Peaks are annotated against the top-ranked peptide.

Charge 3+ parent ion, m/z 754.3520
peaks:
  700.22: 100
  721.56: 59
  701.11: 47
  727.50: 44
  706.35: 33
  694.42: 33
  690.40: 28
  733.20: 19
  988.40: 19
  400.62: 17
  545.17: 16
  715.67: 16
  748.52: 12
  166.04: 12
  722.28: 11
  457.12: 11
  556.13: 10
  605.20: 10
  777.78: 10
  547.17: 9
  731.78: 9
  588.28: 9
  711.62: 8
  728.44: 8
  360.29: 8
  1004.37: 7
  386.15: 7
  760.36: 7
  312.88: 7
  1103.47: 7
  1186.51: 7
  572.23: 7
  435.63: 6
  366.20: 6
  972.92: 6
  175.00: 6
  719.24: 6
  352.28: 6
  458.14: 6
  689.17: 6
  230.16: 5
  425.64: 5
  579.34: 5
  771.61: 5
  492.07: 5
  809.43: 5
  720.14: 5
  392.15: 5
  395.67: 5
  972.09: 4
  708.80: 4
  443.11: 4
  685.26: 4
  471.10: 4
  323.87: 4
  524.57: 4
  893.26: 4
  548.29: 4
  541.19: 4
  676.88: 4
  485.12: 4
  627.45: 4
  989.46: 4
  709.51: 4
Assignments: 400.62 = b(6)-H3PO4++, 457.12 = b(7)-H3PO4++, 545.17 = y(5), 588.28 = b(9)-H3PO4++, 706.35 = b(4)-H2O, 721.56 = parent-H3PO4+++, 731.78 = b(12)-H3PO4++, 748.52 = parent-H2O+++, 809.43 = b(13)++, 988.40 = y(10), 989.46 = y(10) isotope, 1103.47 = y(11)
Candidates, best first:
* (tmt)-GS(ph)NRSSLM(ox)DTADGVPVSSR (0.50)
* (tmt)-GSNRSS(ph)LM(ox)DTADGVPVSSR (0.25)
* (tmt)-GSNRS(ph)SLM(ox)DTADGVPVSSR (0.10)
Source protein: Disco-interacting protein 2 homolog B (DIP2B, Q9P265); Location: 254-272; Protein's organism: Homo sapiens; Observed mass: 2260.034 Da

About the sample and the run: This sample is of Homo sapiens origin. Sample conditions: material: liver biopsy; clinical group: chronic hepatitis C virus infection; treatment: before and after direct-acting antiviral therapy mixed in TMT plex. Analysis was carried out on Orbitrap Fusion. Fragment masses are of low resolution, good to about 0.5 m/z.